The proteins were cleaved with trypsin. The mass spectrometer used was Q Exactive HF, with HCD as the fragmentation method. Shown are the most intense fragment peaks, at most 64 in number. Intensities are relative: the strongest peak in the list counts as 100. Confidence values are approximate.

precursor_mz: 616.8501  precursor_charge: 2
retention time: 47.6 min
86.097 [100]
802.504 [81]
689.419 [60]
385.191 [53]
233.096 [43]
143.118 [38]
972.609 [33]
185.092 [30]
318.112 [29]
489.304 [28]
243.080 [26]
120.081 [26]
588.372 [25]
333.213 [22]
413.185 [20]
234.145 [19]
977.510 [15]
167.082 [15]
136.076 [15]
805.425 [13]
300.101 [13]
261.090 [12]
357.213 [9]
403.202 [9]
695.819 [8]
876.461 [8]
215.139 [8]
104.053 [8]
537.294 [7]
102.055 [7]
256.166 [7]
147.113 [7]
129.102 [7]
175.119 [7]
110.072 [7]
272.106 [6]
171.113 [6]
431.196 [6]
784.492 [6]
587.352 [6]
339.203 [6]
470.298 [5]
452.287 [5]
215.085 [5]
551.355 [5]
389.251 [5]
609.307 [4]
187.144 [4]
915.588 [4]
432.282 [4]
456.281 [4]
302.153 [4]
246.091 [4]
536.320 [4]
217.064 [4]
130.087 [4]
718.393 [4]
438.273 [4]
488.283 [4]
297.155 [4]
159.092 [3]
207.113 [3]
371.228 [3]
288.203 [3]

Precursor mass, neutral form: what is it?
The calculation (m/z − 1.00728) × 2 returns 1231.686 Da.

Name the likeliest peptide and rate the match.
EMGILTVGVVSK [99%]

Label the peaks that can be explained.
86.097 is Imm-L/I | 802.504 is y(8)+ | 689.419 is y(7)+ | 233.096 is a(2)+ | 143.118 is internal GI-CO | 972.609 is y(10)+ | 318.112 is b(3)+ | 489.304 is y(5)+ | 243.080 is b(2)-H2O+ | 588.372 is y(6)+ | 333.213 is y(3)+ | 413.185 is b(4)-H2O+ | 234.145 is y(2)+ | 300.101 is b(3)-H2O+ | 261.090 is b(2)+ | 357.213 is internal TVGV | 403.202 is a(4)+ | 215.139 is internal LT | 104.053 is Imm-M | 102.055 is a(1)+ | 256.166 is internal VGV | 147.113 is y(1)+ | 129.102 is y(1)-H2O+ | 171.113 is internal GI | 431.196 is b(4)+ | 784.492 is y(8)-H2O+ | 187.144 is internal LT-CO | 915.588 is y(9)+ | 432.282 is y(4)+ | 302.153 is internal MGI | 130.087 is y(1)-NH3+ | 371.228 is internal LTVG